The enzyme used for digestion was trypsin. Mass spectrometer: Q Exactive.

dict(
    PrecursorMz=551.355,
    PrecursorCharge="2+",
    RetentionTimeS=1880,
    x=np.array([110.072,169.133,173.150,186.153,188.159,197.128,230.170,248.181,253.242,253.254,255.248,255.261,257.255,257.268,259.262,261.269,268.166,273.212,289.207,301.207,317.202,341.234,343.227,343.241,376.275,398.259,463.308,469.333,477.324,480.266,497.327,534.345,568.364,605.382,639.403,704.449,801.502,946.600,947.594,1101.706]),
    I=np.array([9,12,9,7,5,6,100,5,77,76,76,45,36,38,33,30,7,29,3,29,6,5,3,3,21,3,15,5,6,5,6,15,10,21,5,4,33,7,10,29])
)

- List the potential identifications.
  [TMT6plex]-APVAASK[TMT6plex]
Chance of being right: 0.99
Alternative assignments: n/a

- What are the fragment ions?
  * 376.275 = y1
* 463.308 = y2
* 534.345 = y3
* 605.382 = y4
* 704.449 = y5
* 801.502 = y6
* 301.207 = b1
* 398.259 = b2
* 497.327 = b3
* 568.364 = b4
* 639.403 = b5
* 273.212 = a1
* 469.333 = a3
* 1101.706 = p
* 268.166 = PVA internal
* 230.170 = whole tag

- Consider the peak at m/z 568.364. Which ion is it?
  Peak at m/z 568.364, assigned b4: the first 4 residues (APVA), charge 1+.

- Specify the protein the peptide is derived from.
  60S ribosomal protein L7a (KIW84_073987, A0A9D4VQZ9, Pisum sativum), residues 57 to 63.